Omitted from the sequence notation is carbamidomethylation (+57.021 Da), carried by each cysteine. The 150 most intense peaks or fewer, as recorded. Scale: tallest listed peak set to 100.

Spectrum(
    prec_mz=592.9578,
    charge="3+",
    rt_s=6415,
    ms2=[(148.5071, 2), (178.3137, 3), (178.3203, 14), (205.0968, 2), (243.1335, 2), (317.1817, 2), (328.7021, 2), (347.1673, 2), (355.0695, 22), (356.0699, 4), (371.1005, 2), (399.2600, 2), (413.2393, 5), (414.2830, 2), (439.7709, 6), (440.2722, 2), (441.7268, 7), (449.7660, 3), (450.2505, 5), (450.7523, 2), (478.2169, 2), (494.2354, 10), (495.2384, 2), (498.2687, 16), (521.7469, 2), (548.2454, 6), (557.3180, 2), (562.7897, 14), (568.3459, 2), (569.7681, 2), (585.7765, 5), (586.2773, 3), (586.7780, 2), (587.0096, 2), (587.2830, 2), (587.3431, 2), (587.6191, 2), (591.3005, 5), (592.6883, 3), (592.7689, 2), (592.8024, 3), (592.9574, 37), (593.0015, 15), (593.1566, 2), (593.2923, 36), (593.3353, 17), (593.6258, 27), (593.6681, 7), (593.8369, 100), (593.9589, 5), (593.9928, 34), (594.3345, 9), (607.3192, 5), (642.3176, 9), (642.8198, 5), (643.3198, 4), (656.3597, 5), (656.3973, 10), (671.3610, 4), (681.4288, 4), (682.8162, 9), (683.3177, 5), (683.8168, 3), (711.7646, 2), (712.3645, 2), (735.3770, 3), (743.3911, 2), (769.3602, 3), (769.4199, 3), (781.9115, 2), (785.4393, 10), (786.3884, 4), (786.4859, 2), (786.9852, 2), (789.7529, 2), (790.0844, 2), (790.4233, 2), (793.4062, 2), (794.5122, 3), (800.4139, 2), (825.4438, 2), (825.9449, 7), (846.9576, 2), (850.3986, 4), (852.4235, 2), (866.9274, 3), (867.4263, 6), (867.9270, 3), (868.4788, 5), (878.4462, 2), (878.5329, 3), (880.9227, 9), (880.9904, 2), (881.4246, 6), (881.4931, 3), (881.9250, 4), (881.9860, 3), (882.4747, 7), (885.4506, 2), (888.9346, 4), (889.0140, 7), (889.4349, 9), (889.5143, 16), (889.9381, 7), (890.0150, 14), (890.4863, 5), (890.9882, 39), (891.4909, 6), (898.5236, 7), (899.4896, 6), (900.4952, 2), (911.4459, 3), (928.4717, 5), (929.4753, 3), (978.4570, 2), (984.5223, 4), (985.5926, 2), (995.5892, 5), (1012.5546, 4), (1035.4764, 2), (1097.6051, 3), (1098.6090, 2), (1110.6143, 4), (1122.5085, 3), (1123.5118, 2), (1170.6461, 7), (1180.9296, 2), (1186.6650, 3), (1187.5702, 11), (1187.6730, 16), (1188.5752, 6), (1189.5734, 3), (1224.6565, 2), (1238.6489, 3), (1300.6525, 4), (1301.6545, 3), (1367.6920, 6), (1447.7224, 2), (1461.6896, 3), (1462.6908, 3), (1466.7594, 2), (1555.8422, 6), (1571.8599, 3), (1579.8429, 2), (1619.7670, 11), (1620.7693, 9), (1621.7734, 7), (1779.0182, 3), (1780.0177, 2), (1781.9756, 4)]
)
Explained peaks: 347.1673 -> y3 +DGR, 494.2354 -> y4 +F, 607.3192 -> y5 +L, 735.3770 -> y6 +Q, 569.7681 -> y10²⁺, 682.8162 -> y12²⁺ +PE, 478.2169 -> z4, 591.3005 -> z5 +L, 850.3986 -> z7 +MQ, 978.4570 -> z8 +Q, 1035.4764 -> z9 +G, 1122.5085 -> z10 +S, 1461.6896 -> z13 +LPE, 413.2393 -> b4, 911.4459 -> b9, 317.1817 -> c3 +LAD, 656.3597 -> c6 +LPE, 743.3911 -> c7 +S, 800.4139 -> c8 +G, 928.4717 -> c9 +Q, 1187.5702 -> c11 +MQ, 1300.6525 -> c12 +L, 1447.7224 -> c13 +F, 1619.7670 -> c15 +DG, 1123.5118 -> z10+H, 1462.6908 -> z13+H, 592.9574 -> parent³⁺, 888.9346 -> parent²⁺, 495.2384 -> y4 M+1, 593.2923 -> parent³⁺ M+1, 593.6258 -> parent³⁺ M+2, 593.9589 -> parent³⁺ M+3, 683.3177 -> y12²⁺ M+1, 683.8168 -> y12²⁺ M+2, 889.4349 -> parent²⁺ M+1, 889.9381 -> parent²⁺ M+2, 929.4753 -> c9 M+1, 1188.5752 -> c11 M+1, 1189.5734 -> c11 M+2, 1301.6545 -> c12 M+1, 1620.7693 -> c15 M+1, 1621.7734 -> c15 M+2
Match: LADLPESGQMQLFDGR
Match confidence: almost certain, 99%
Modified residues: none | Monoisotopic mass: 1775.8512 Da | Explained intensity: 29% | Bonds covered: 11 of 15 | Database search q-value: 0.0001 | Precursor neutral mass: 1775.852 Da

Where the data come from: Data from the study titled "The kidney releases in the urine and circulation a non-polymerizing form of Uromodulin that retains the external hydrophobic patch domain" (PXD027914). The sample: organism: Homo sapiens; method: Orbitrap Fusion Lumos, trypsin digest, EThcD. Peptides were generated by digestion with trypsin. The fragmentation method was EThcD.